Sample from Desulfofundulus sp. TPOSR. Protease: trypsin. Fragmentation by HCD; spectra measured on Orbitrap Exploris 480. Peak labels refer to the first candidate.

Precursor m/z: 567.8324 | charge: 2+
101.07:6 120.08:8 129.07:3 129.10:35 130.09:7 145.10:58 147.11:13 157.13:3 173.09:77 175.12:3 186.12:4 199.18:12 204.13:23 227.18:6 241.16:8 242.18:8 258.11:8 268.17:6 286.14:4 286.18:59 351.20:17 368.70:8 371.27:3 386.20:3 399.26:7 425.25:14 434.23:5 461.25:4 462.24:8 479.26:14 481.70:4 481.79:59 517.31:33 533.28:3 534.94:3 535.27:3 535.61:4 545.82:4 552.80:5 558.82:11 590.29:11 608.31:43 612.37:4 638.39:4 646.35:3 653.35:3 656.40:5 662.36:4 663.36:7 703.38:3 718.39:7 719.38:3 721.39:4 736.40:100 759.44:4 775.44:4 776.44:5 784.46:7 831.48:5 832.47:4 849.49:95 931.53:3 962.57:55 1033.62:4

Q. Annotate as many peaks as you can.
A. Q immonium at 101.07, F immonium at 120.08, y1-H2O+ at 129.10, y1-NH3+ at 130.09, a2+ at 145.10, y1+ at 147.11, b2+ at 173.09, y2-H2O+ at 186.12, internal LL-CO at 199.18, y2+ at 204.13, internal LL at 227.18, internal EQ at 258.11, b3-H2O+ at 268.17, b3+ at 286.18, y3+ at 351.20, y6++ at 368.70, a4+ at 371.27, internal KEQ at 386.20, b4+ at 399.26, y7++ at 425.25, y4-H2O+ at 461.25, y4-NH3+ at 462.24, y4+ at 479.26, y8++ at 481.79, y9++ at 517.31, internal KEQF at 533.28, precursor-H2O++ at 558.82, y5-H2O+ at 590.29, y5+ at 608.31, b6-H2O+ at 638.39, b6+ at 656.40, y6-H2O+ at 718.39, y6-NH3+ at 719.38, y6+ at 736.40, b7+ at 784.46, y7-H2O+ at 831.48, y7-NH3+ at 832.47, y7+ at 849.49, b8+ at 931.53, y8+ at 962.57

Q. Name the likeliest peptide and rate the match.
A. TALLKEQFGK (99%)

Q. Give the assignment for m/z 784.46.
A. m/z: 784.46 | Ion: b7+ | Description: the first 7 residues (TALLKEQ), charge 1+